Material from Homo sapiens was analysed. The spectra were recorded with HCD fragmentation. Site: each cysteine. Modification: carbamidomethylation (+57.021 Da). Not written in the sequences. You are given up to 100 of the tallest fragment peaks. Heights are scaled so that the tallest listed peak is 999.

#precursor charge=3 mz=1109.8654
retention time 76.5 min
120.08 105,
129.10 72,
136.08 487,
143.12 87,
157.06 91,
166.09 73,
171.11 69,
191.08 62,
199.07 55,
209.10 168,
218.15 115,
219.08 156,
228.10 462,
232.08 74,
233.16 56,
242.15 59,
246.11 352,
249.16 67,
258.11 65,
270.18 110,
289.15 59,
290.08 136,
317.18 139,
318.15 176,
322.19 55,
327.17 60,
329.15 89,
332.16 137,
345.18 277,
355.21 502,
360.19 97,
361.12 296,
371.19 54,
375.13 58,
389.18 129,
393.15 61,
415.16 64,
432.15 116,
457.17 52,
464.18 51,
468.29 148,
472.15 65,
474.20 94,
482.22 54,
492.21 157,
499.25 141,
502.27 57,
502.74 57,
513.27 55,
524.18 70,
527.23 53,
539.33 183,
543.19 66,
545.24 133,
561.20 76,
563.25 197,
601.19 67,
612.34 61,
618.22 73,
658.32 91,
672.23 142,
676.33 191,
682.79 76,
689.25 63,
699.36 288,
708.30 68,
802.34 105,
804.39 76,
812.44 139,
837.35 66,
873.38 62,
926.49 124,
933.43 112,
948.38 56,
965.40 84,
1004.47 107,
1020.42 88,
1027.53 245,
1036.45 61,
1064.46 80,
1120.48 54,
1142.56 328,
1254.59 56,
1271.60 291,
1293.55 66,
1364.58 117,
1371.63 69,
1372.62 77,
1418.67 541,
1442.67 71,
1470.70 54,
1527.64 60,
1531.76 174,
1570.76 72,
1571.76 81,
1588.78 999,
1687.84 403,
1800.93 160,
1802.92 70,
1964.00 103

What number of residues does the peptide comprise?
Length: 30 residues.

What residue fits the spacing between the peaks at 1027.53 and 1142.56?
Gap of 115.03 observed, consistent with residue mass 115.03 for aspartate (D).

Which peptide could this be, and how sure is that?
SSAVM[+15.9949]ALQEACEAYLVGLFEDTNLCAIHAK - 0.99

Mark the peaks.
218.15 = y2+, 355.21 = y3+, 468.29 = y4+, 539.33 = y5+, 699.36 = y6+, 812.44 = y7+, 926.49 = y8+, 1027.53 = y9+, 1142.56 = y10+, 1271.60 = y11+, 1418.67 = y12+, 1531.76 = y13+, 1588.78 = y14+, 1687.84 = y15+, 1800.93 = y16+, 1964.00 = y17+, 246.11 = b3+, 345.18 = b4+, 492.21 = b5+, 563.25 = b6+, 676.33 = b7+, 804.39 = b8+, 933.43 = b9+, 1004.47 = b10+, 1293.55 = b12+, 1364.58 = b13+, 1527.64 = b14+, 129.10 = y1-H2O+, 1570.76 = y14-H2O+, 1571.76 = y14-NH3+, 157.06 = b2-H2O+, 228.10 = b3-H2O+, 327.17 = b4-H2O+, 474.20 = b5-H2O+, 499.25 = b6-CH4SO+, 545.24 = b6-H2O+, 612.34 = b7-CH4SO+, 658.32 = b7-H2O+, 317.18 = a4+, 143.12 = internal AV-CO, 171.11 = internal AV, 191.08 = internal M[+15.9949]A-CO, 209.10 = internal HA, 219.08 = internal M[+15.9949]A, 232.08 = internal AC, 242.15 = internal LQ, 258.11 = internal QE, 270.18 = internal LVG, 290.08 = internal CE, 318.15 = internal AVM[+15.9949], 322.19 = internal AIH, 329.15 = internal QEA, 332.16 = internal M[+15.9949]AL, 361.12 = internal EAC, 371.19 = internal LQE, 389.18 = internal AVM[+15.9949]A, 432.15 = internal ACEA, 482.22 = internal CAIH, 524.18 = internal CEAY, 120.08 = imm F, 136.08 = imm Y

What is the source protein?
Histone H3.1 (H3C1, P68431), residues 87 to 116.

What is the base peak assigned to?
At m/z 1588.78: y14+, corresponding to the last 14 residues (GLFEDTNLCAIHAK), charge 1+.

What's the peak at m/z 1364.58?
At m/z 1364.58 the ion is b13+, which denotes the first 13 residues (SSAVMALQEACEA), charge 1+.

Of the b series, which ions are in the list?
b3, b4, b5, b6, b7, b8, b9, b10, b12, b13 and b14.